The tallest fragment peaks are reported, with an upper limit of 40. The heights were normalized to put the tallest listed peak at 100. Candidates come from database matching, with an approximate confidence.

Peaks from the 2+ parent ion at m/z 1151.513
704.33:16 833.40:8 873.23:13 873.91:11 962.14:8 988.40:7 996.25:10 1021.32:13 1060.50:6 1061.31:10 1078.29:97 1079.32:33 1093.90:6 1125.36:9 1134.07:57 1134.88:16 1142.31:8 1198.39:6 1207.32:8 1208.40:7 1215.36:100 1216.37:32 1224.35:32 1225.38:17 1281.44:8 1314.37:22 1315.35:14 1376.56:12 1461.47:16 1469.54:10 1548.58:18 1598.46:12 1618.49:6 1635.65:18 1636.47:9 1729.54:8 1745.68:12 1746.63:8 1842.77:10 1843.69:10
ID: FYNNQSSFVHGGMEMLNGNR
Est. probability: 0.99
Molecular formula: C98H144N30O31S2
Source protein: Ras GTPase-activating protein-binding protein 2 (BEMITA_LOCUS6623, A0A9P0AAT7)
Organism: Bemisia tabaci
Assignments: y11 1215.36, y10 1078.29, y10 13C 1079.32, b10 1224.35, y11 13C 1216.37, y12 1314.37, y14 1548.58, y15 1635.65, b10 13C 1225.38, y6 704.33, y13 1461.47, y12 13C 1315.35, y16-H2O 2+ 873.23, y9 1021.32, y16-H2O 1745.68, b14 1598.46, y18 2+ 996.25, y10-NH3 1061.31, b16 1842.77, b13 1469.54, b16 13C 1843.69, y15 13C 1636.47, prec-H2O 2+ 1142.31, b11 1281.44, y16-H2O 13C 1746.63, b15 1729.54, b10-NH3 1207.32, y7 833.40, b8 988.40, b10-NH3 13C 1208.40, y11-NH3 1198.39, y10-H2O 1060.50, y15-NH3 1618.49

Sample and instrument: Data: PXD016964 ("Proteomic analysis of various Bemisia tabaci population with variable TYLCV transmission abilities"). The biological source of the sample is Bemisia tabaci. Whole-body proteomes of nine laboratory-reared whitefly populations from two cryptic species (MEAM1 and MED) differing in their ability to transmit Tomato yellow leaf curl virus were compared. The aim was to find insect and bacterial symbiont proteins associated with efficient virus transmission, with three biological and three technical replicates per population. Conditions of this sample: material: whole adult insects; medium: cotton seedlings. The sample was digested using trypsin. Mass spectrometer used: LTQ Orbitrap Velos. The fragment scans are low resolution (about ±0.5 m/z).